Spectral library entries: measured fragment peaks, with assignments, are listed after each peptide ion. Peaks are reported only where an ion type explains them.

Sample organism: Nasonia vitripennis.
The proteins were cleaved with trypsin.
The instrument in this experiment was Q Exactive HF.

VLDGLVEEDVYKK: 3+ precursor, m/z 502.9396
129.102:710 [y1-H2O]
130.086:281 [y1-NH3]
136.076:259 [imm(Y)]
147.113:494 [y1]
185.165:999 [a2]
213.160:254 [b2]
275.208:137 [y2]
286.139:652 [internal-LDG]
357.212:138 [a4]
385.207:112 [b4]
438.267:163 [y3]
505.264:132 [y8 2+]
537.339:99 [y4]
590.319:100 [y10 2+]
647.829:135 [y11 2+]
648.329:201 [y11 2+ M+1]
652.361:109 [y5]
781.409:229 [y6]
910.450:668 [y7]
1009.517:515 [y8]
Conf.: firm

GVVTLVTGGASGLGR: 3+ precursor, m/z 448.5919
129.102:999 [a2]
157.097:263 [b2]
175.118:165 [y1]
232.140:118 [y2]
256.164:75 [b3]
296.196:179 [internal-VTL-H2O]
314.206:78 [internal-VTL]
339.202:72 [b4-H2O]
345.225:95 [y3]
402.245:360 [y4]
452.287:98 [b5-H2O]
489.276:479 [y5]
560.316:97 [y6]
617.336:198 [y7]
670.410:394 [b7]
674.357:384 [y8]
775.403:432 [y9]
874.476:146 [y10]
Conf.: firm

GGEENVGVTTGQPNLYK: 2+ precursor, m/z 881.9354
129.102:58 [y1-H2O]
130.086:24 [y1-NH3]
136.076:65 [imm(Y)]
147.112:21 [y1]
186.124:29 [internal-NV-CO]
187.071:59 [internal-GE]
214.118:32 [internal-NV]
241.080:28 [internal-EE-H2O]
244.092:123 [b3]
259.092:67 [internal-EE]
271.140:23 [internal-NVG]
310.175:83 [y2]
325.186:65 [internal-PNL]
343.161:30 [internal-ENV]
355.122:60 [b4-H2O]
373.133:97 [b4]
470.148:140 [b5-NH3]
487.177:64 [b5]
488.249:19 [internal-PNLY]
558.248:65 [a6]
568.238:22 [b6-H2O]
569.221:200 [b6-NH3]
586.246:222 [b6]
617.326:22 [y5-NH3]
626.242:69 [b7-NH3]
634.356:531 [y5]
643.268:21 [b7]
724.334:24 [b8-H2O]
725.308:82 [b8-NH3]
742.332:74 [b8]
819.436:190 [y7]
843.392:19 [b9]
920.483:177 [y8]
1004.501:21 [y9-NH3]
1021.527:568 [y9]
1120.599:138 [y10]
1159.596:28 [y11-H2O]
1160.583:24 [y11-NH3]
1177.620:999 [y11]
1276.693:129 [y12]
1390.725:30 [y13]
Conf.: firm

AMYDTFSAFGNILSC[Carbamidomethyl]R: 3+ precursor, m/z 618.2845
136.076:341 [imm(Y)]
172.072:53 [internal-GN]
173.129:48 [internal-LS-CO]
175.090:243 [a2]
175.118:138 [y1]
199.180:50 [internal-IL-CO]
200.139:69 [internal-NI-CO]
201.123:87 [internal-LS]
203.085:107 [b2]
205.098:37 [internal-FG]
221.128:48 [internal-TF-CO]
227.175:36 [internal-IL]
228.134:53 [internal-NI]
235.107:34 [internal-FS]
249.122:43 [internal-TF]
279.096:60 [internal-YD]
319.139:66 [internal-FGN]
335.148:58 [y2]
362.134:59 [internal-YDT-H2O]
380.145:63 [internal-YDT]
405.154:38 [y3-NH3]
422.181:503 [y3]
517.251:36 [y4-H2O]
535.265:999 [y4]
648.352:185 [y5]
762.397:116 [y6]
802.389:124 [y7-NH3]
819.413:360 [y7]
869.348:43 [b8-H2O]
887.358:39 [b8]
949.457:71 [y8-NH3]
966.478:180 [y8]
1037.510:66 [y9]
1124.548:107 [y10]
Conf.: firm

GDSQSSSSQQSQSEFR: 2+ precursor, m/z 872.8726
173.055:152 [b2]
175.119:280 [y1]
198.087:147 [internal-SQ-H2O]
216.098:456 [internal-SQ]
242.076:95 [b3-H2O]
260.086:173 [b3]
303.131:98 [internal-SQS]
322.187:386 [y2]
331.125:44 [internal-DSQ]
370.135:226 [b4-H2O]
388.147:103 [b4]
451.228:138 [y3]
457.166:112 [b5-H2O]
458.149:112 [b5-NH3]
475.177:231 [b5]
538.262:552 [y4]
562.207:49 [b6]
631.231:59 [b7-H2O]
666.316:252 [y5]
734.323:101 [y13-H2O 2+]
753.353:838 [y6]
777.839:40 [y14-H2O 2+]
863.401:107 [y7-H2O]
863.871:38 [prec-H2O 2+]
864.367:161 [prec-NH3 2+]
881.412:633 [y7]
1009.467:395 [y8]
1096.497:765 [y9]
1166.509:49 [y10-NH3]
1183.534:801 [y10]
1252.550:57 [y11-H2O]
1253.535:125 [y11-NH3]
1270.567:836 [y11]
1339.580:99 [y12-H2O]
1340.585:130 [y12-NH3]
1357.596:999 [y12]
Conf.: firm